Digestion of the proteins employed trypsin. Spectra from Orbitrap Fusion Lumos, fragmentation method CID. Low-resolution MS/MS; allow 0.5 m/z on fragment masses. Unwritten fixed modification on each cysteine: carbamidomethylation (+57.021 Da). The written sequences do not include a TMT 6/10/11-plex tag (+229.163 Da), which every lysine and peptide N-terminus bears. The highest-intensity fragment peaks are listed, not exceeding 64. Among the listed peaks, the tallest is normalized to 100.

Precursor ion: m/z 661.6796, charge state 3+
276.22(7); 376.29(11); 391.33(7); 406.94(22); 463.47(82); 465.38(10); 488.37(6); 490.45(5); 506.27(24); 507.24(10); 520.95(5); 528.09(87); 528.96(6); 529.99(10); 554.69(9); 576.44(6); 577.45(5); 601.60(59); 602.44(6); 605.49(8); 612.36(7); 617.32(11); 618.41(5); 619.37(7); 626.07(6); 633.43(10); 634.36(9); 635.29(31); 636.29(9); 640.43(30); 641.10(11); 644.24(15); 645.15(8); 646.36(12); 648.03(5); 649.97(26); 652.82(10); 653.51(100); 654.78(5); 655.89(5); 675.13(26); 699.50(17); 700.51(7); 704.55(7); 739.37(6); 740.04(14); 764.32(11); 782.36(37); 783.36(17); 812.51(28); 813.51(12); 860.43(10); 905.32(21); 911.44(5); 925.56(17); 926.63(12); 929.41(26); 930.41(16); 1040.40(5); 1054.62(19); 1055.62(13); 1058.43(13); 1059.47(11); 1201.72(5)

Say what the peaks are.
{"y2": 276.22, "y3": 391.33, "b5++": 406.94, "b6++": 463.47, "y7++": 465.38, "y4": 506.27, "y4 13C": 507.24, "b7++": 528.09, "y8++": 529.99, "b8++": 601.60, "y5-H2O": 617.32, "y5-H2O 13C": 618.41, "y5": 635.29, "y5 13C": 636.29, "p-H2O+++": 655.89, "b9++": 675.13, "b4": 699.50, "b4 13C": 700.51, "b10++": 739.37, "y6-H2O or y12++": 764.32, "y6": 782.36, "y6 13C": 783.36, "b5": 812.51, "b5 13C": 813.51, "b13++": 905.32, "y7-H2O": 911.44, "b6": 925.56, "b6 13C": 926.63, "y7": 929.41, "y7 13C": 930.41, "y8-H2O": 1040.40, "b7": 1054.62, "b7 13C": 1055.62, "y8": 1058.43, "y8 13C": 1059.47, "b8": 1201.72}

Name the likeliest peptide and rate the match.
NILELIEFFEDDTR - confident, 99%

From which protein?
MAP kinase-interacting serine/threonine-protein kinase 1 (MKNK1, Q9BUB5), residues 106 to 119.